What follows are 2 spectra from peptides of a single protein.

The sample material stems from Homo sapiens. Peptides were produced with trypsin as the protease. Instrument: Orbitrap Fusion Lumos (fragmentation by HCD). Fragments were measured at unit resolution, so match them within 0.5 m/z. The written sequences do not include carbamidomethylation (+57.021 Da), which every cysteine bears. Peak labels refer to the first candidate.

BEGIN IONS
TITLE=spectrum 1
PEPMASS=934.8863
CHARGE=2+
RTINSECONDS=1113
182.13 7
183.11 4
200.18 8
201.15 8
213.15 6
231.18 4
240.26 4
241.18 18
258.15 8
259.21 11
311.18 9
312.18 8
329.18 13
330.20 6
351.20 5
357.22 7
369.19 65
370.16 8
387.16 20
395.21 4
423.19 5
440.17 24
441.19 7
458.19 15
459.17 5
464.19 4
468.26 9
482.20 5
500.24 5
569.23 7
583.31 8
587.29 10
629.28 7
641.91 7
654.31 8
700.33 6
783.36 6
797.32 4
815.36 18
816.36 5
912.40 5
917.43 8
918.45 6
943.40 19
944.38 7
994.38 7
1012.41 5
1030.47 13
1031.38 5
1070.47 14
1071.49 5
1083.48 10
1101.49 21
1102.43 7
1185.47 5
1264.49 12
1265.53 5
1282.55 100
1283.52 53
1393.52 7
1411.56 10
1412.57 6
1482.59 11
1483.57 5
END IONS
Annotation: 182.13 -> y1, 231.18 -> a2, 241.18 -> b2-18, 259.21 -> b2, 369.19 -> b3-18, 387.16 -> b3, 440.17 -> b4-18, 458.19 -> b4, 459.17 -> b4+i, 468.26 -> y4, 569.23 -> b5-18, 583.31 -> y5, 587.29 -> b5, 641.91 -> y12(2+), 654.31 -> y6, 783.36 -> y7, 912.40 -> y8, 1070.47 -> y10, 1071.49 -> y10+i, 1185.47 -> y11, 1264.49 -> y12-18, 1282.55 -> y12, 1283.52 -> y12+i, 1393.52 -> y13-18, 1411.56 -> y13, 1412.57 -> y13+i, 1482.59 -> y14, 1483.57 -> y14+i
Leading candidate: EEQAEPDGTEEADKSAY
Confidence: 99%

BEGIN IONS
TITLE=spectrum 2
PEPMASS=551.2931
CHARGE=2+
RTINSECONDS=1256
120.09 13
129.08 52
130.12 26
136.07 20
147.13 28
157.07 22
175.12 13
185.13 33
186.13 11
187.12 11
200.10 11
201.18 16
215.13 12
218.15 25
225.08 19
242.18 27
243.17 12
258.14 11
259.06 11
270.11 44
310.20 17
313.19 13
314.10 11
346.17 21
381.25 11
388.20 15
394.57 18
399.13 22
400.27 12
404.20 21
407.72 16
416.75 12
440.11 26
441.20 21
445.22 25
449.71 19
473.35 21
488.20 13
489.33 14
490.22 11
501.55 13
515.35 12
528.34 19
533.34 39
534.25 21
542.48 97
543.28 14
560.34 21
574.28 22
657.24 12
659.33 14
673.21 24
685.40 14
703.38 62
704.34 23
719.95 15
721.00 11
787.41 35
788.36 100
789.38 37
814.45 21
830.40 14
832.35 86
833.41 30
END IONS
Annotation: 129.08 -> a1, 147.13 -> y1, 157.07 -> b1, 200.10 -> y2-18, 218.15 -> y2, 242.18 -> a2, 270.11 -> b2, 346.17 -> y3, 399.13 -> b3, 416.75 -> y7(2+), 445.22 -> y4, 473.35 -> y8(2+), 542.48 -> parent-18(2+), 574.28 -> y5, 657.24 -> b5, 685.40 -> y6-18, 703.38 -> y6, 704.34 -> y6+i, 832.35 -> y7, 833.41 -> y7+i
Leading candidate: [Formyl]-QLEEEVKAK
Confidence: 90%

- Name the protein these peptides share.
  Myosin-7 (MYH7, P12883).